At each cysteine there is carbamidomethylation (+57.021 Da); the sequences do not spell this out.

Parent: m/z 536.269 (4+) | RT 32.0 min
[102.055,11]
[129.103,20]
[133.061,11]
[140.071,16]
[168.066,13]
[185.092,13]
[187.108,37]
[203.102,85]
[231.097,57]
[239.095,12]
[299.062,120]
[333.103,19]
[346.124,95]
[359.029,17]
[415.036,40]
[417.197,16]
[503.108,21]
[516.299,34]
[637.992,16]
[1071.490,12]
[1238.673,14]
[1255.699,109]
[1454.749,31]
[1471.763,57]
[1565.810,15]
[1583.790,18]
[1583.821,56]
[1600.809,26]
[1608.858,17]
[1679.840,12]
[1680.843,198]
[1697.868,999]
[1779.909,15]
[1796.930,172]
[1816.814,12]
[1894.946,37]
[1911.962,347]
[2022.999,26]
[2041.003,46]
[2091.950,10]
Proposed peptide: TEDVPETDARVVGGAEARRN (highly likely, 90%)
Modifications: none | Chemical formula: C86H144N30O34 | Calculated monoisotopic mass: 2141.0461 Da | Intensity explained: 83% | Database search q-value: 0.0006 | From protein: Chymotrypsin-like elastase family member 1 (Cela1, Q91X79) | Organism: Mus musculus | Precursor neutral mass: 2141.047 Da
Ions assigned:
y1 133.061
y4 516.299
y12 1255.699
y14 1471.763
y15 1600.809
y16 1697.868
y17 1796.930
y18 1911.962
y18^3 637.992
y19 2041.003
b2 231.097
b3 346.124
y12-NH3 1238.673
y14-NH3 1454.749
y15-NH3 1583.790
y16-NH3 1680.843
y17-NH3 1779.909
y18-NH3 1894.946
y19-H2O 2022.999
a2 203.102
imm E 102.055

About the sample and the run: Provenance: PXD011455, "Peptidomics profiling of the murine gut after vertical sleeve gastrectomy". The biological source of the sample is Mus musculus. Experimental condition: extract: 80% acetonitrile supernatant, HLB solid phase extraction, reduced and alkylated peptides. A protease was not used on the sample before the peptides were measured. Mass spectrometer: Q Exactive.